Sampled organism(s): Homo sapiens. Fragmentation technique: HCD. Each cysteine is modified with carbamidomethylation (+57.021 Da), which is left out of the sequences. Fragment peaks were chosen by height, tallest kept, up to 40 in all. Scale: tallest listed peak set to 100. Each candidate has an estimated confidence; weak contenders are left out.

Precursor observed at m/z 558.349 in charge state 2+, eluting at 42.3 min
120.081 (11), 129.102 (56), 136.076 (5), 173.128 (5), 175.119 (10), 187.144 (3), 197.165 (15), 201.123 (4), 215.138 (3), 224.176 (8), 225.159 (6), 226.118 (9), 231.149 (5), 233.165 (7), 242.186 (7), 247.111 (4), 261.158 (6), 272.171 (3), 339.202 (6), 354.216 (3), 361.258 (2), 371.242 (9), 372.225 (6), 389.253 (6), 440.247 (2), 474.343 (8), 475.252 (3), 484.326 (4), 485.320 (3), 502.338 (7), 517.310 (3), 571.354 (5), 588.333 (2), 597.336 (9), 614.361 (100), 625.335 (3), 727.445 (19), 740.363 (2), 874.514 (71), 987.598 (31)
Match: KLFIPQITR [confident]
Modified residues: none | Cleavages seen: 7 of 8 | Protein: Pregnancy-specific beta-1-glycoprotein 9 (PSG9, Q00887) | Protein positions: 378-386 | Taxon: Homo sapiens | Neutral mass: 1114.683 Da | Residues whose order the peaks leave open: I7-T8
Fragment matches: 120.081 imm F, 175.119 y1, 187.144 int(IT-CO), 215.138 int(IT), 224.176 b2-H2O, 225.159 b2-NH3, 226.118 int(PQ), 233.165 int(LF-CO), 242.186 b2, 261.158 int(LF), 339.202 int(IPQ), 361.258 a3, 371.242 b3-H2O, 372.225 b3-NH3, 389.253 b3, 440.247 int(PQIT), 474.343 a4, 484.326 b4-H2O, 502.338 b4, 517.310 y4, 597.336 y5-NH3, 614.361 y5, 727.445 b6, 874.514 y7, 987.598 y8